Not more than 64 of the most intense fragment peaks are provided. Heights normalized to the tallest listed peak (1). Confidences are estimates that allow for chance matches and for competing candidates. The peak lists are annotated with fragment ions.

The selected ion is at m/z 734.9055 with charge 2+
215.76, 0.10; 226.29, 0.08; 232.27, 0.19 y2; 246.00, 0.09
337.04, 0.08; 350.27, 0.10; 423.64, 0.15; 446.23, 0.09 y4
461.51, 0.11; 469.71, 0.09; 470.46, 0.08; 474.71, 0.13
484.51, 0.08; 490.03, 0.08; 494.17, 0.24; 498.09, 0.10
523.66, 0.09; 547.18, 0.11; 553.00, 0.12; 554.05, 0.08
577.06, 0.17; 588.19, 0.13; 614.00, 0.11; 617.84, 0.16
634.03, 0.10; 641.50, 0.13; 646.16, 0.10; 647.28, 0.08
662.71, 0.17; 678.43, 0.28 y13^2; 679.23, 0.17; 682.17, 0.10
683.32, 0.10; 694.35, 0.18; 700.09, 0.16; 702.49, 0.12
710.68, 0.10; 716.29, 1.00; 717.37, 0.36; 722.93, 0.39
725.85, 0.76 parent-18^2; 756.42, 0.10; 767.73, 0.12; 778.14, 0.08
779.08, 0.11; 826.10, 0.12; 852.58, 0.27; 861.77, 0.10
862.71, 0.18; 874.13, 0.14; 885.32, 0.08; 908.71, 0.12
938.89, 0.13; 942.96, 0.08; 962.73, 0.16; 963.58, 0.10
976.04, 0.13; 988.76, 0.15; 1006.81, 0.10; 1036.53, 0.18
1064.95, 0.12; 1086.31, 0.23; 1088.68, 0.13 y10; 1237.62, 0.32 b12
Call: IPGLLLESAEVDGR
Estimated confidence: 0.98
Monoisotopic mass: 1467.7933 Da
Mass error: +2.1 ppm
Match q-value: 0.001
Precursor neutral mass: 1467.796 Da
Order not shown by the fragments: P2-L4, L5-E10, V11-D12, G13-R14

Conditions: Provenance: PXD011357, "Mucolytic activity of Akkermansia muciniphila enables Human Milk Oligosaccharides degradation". Sample origin: Akkermansia muciniphila ATCC BAA-835. Experimental condition: strain: Muc T (ATCC BAA-835); material: cells; genotype: wild type; medium: basal medium with 0.5% purified mucin; time: 15 h. The protein sample was treated with trypsin for digestion. Run on LTQ Orbitrap, fragmented with CID. Fragment masses are of low resolution, good to about 0.5 m/z.